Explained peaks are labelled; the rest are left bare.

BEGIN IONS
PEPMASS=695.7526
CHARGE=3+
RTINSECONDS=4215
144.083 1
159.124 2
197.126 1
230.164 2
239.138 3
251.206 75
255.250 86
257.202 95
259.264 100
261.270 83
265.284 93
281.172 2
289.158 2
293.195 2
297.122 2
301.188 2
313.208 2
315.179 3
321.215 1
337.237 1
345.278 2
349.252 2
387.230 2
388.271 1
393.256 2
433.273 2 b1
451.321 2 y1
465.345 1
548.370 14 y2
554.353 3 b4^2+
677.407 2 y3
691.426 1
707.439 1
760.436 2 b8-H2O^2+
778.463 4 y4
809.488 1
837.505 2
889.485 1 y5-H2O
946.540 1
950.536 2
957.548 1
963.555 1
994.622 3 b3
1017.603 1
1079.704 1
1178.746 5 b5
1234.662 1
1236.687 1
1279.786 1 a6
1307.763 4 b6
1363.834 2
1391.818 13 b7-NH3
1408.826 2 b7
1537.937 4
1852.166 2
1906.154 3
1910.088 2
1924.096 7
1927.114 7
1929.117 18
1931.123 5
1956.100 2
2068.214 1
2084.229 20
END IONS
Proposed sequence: [TMTpro]-QK[TMTpro]ELAETEPK[TMTpro]
Confidence: high, 90%
Alternative assignments: -
Modifications: a TMTpro tag on the N-terminus, a TMTpro tag on K2 and a TMTpro tag on K10 | Molecular formula: C74[13C]21H160N16[15N]6O28 | Theoretical neutral mass: 2084.2299 Da | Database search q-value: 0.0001 | Observed mass: 2084.236 Da

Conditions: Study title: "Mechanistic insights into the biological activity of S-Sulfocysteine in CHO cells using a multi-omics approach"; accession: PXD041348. The origin of the sample is Cricetulus griseus. Protein digestion was performed with trypsin. The measurements were made on timsTOF Pro.